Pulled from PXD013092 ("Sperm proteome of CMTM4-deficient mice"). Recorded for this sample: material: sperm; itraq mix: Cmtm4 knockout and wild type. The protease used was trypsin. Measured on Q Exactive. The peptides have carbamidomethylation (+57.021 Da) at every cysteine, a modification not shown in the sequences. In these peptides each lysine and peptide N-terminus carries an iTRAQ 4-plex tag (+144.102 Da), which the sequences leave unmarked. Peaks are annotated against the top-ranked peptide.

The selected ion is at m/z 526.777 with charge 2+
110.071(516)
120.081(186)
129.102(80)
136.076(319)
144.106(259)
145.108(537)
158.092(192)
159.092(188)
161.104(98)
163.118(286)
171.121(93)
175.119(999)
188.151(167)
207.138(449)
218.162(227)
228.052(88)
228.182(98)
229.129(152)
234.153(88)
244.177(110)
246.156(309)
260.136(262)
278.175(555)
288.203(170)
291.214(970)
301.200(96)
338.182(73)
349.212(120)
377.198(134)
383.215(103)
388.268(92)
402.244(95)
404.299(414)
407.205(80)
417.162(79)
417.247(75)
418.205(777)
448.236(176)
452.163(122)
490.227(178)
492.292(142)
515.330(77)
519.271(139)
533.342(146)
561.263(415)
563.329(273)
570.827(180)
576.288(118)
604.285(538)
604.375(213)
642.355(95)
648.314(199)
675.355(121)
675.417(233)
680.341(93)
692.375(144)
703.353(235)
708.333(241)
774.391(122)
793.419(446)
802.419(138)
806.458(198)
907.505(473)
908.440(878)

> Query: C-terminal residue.
Arginine, i.e. R.

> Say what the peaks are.
immonium F 120.081, cleaved tag 145.108, y1-17 158.092, y1 175.119, y2-17 229.129, y2 246.156, b1 260.136, b3 490.227, y4 492.292, b4 561.263, y5 563.329, a5 680.341, y6 692.375, b5 708.333, y7 793.419

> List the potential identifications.
DTEAFVAR
Chance of being right: 99%

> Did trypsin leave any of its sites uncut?
Zero missed sites.